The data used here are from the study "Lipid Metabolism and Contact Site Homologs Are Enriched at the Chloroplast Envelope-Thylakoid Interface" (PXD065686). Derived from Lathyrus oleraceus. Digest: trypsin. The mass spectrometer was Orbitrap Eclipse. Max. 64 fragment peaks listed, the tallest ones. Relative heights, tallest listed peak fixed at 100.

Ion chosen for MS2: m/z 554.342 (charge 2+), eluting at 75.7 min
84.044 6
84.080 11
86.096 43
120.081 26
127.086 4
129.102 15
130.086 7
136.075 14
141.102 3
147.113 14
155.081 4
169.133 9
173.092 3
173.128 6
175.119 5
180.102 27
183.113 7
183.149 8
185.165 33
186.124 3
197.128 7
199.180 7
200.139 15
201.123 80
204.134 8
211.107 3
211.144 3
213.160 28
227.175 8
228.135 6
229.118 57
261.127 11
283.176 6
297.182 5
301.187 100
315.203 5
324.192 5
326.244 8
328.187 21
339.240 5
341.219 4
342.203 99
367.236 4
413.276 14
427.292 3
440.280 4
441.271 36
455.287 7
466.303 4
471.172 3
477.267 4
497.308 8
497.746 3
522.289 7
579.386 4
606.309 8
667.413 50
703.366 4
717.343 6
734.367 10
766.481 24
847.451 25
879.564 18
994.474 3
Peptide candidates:
#1 N[+0.9840]ILVIGPVPGK (0.98)
Chemical formula: C52H90N12O14
Calculated monoisotopic mass: 1106.6699 Da
Intensity explained: 72%
Protein: Cytochrome f (petA, P00155)
Residues: 146-156
Species: Pisum sativum
Neutral mass: 1106.669 Da
Order not shown by the fragments: N1-I2, I5-G6, P7-V8
Fragment annotation:
* 84.080 = immonium K-NH3
* 86.096 = immonium L/I
* 127.086 = internal GP-CO
* 129.102 = y1-H2O
* 130.086 = y1-NH3
* 147.113 = y1
* 155.081 = internal GP
* 169.133 = internal PV-CO
* 185.165 = internal LV-CO
* 186.124 = y2-H2O
* 197.128 = internal PV
* 199.180 = internal IL-CO
* 201.123 = a2
* 204.134 = y2
* 211.107 = b2-H2O
* 213.160 = internal LV
* 227.175 = internal IL
* 229.118 = b2
* 283.176 = y3-H2O
* 301.187 = y3
* 324.192 = b3-H2O
* 326.244 = internal ILV
* 342.203 = b3
* 367.236 = internal VIGP
* 413.276 = a4
* 441.271 = b4
* 497.308 = y5
* 667.413 = y7
* 766.481 = y8
* 879.564 = y9